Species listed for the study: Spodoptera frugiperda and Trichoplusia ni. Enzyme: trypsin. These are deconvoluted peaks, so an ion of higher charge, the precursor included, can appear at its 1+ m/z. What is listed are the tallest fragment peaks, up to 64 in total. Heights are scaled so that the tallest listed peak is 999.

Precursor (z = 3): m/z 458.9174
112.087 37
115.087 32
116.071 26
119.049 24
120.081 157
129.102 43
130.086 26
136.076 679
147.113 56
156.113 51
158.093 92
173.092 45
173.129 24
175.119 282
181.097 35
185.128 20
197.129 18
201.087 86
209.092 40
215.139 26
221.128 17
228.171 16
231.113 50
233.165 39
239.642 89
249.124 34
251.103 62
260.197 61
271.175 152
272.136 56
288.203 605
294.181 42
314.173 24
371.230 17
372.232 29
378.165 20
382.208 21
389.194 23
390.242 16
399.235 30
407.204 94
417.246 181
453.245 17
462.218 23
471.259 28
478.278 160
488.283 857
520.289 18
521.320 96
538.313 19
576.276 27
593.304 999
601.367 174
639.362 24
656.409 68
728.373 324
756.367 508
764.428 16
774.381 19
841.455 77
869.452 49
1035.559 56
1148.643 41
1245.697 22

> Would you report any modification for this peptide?
None.

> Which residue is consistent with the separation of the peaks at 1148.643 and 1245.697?
The gap is 97.054, which matches proline (P), residue mass 97.053.

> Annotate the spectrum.
  593.304 b5-H2O
  488.283 y4
  136.076 imm. Y
  288.203 y2
  756.367 b6-H2O
  175.119 y1
  417.246 y3
  601.367 y5
  478.278 b4-H2O
  271.175 y2-NH3
  158.093 y1-NH3
  239.642 b4-H2O 2+
  201.087 AE internal
  272.136 RD internal
  1035.559 y8
  869.452 b7-H2O
  173.092 AE-CO internal
  1148.643 y9
  209.092 b2-H2O
  112.087 imm. R-NH3
  399.235 y3-H2O
  471.259 y4-NH3
  314.173 IAE internal
  1245.697 y10
  185.128 IA internal
  774.381 b6
  453.245 precursor-NH3 3+
  764.428 y6

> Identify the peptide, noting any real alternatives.
EPLRDYIAELR, 99%

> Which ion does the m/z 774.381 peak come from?
Identity of m/z 774.381: b6 - the first 6 residues (EPLRDY), charge 1+.

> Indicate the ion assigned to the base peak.
The peak at m/z 593.304 belongs to b5-H2O, i.e. the first 5 residues (EPLRD), charge 1+ after loss of water.

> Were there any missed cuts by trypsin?
missed=1; after R4.

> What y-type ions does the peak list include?
y1, y2, y3, y4, y5, y6, y8, y9 and y10.